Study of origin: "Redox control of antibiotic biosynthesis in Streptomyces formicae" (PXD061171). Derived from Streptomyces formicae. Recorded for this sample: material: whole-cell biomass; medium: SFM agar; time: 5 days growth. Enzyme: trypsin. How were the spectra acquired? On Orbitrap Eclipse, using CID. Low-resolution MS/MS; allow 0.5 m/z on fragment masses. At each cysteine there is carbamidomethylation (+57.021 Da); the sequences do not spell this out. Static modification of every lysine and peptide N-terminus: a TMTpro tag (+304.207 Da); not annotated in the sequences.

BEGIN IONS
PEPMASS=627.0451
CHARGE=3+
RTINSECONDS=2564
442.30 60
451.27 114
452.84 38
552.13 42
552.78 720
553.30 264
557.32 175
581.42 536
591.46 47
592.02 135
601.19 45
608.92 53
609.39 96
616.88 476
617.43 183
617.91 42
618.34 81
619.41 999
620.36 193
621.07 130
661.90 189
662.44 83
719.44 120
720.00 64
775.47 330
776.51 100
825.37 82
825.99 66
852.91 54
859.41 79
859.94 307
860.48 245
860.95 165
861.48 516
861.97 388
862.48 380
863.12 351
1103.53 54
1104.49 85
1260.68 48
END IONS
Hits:
#1 HDKDGVPAK (99%)
Theoretical neutral mass: 1878.1145 Da
Matched intensity: 47%
Backbone bonds with an ion: 6 of 8
Protein: Large ribosomal subunit protein uL2 (rplB, A0A291QE81)
Position in protein: 70-78
Interpreted peaks: 442.30 [b1], 451.27 [y1], 552.78 [b4(2+)], 557.32 [b2], 581.42 [b5(2+)], 619.41 [y3], 620.36 [y3 13C], 621.07 [prec-H2O(3+)], 661.90 [y7(2+)], 719.44 [y8(2+)], 775.47 [y5], 776.51 [y5 13C], 1104.49 [b4], 1260.68 [b6]